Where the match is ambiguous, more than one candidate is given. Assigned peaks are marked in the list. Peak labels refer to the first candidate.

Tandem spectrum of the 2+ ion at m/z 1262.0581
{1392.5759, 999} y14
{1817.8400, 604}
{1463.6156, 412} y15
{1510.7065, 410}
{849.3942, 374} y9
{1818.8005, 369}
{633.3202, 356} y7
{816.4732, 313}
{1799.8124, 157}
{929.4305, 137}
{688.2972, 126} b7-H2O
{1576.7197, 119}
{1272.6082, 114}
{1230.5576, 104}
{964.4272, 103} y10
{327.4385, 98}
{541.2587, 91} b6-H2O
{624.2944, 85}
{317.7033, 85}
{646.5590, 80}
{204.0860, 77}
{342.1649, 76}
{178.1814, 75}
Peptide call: LEASGTM(+15.99)PGSLAPSEDDSEGPSSTGK [0.60]; another sequence or form [0.40]
Precursor neutral mass: 2522.102 Da

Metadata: The sample was obtained from Mytilus edulis. The sample: material: digestive gland mitochondria; extract: phosphoprotein enrichment; treatment: hypoxia-reoxygenation (10 min anoxia, 15 min reoxygenation). The proteins were cleaved with trypsin. Recorded on Q Exactive.